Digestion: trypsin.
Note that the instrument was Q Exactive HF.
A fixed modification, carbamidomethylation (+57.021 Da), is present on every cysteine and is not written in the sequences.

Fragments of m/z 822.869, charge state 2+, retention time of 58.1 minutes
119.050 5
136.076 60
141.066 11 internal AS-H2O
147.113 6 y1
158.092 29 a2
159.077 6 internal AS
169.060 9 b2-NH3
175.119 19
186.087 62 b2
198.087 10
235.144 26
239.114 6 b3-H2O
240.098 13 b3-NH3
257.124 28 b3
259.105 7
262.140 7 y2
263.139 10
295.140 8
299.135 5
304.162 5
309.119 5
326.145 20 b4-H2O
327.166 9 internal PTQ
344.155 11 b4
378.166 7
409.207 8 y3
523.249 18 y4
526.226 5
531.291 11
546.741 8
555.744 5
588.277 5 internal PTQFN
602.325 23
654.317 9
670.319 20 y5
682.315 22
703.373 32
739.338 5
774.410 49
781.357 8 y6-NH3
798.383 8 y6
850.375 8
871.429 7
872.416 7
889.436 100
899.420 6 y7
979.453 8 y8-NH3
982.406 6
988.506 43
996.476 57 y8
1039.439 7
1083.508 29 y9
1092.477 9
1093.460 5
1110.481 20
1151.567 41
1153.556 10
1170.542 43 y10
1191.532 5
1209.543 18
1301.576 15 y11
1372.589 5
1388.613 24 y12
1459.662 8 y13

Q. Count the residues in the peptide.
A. 15 residues.

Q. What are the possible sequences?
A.
1. NAASMSSPTQFNFDK (0.99)

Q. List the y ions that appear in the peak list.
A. y1, y2, y3, y4, y5, y6, y7, y8, y9, y10, y11, y12 and y13.

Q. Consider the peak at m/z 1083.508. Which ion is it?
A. The identity of the m/z 1083.508 peak is y9: the last 9 residues (SPTQFNFDK), charge 1+.

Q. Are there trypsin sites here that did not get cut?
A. None present.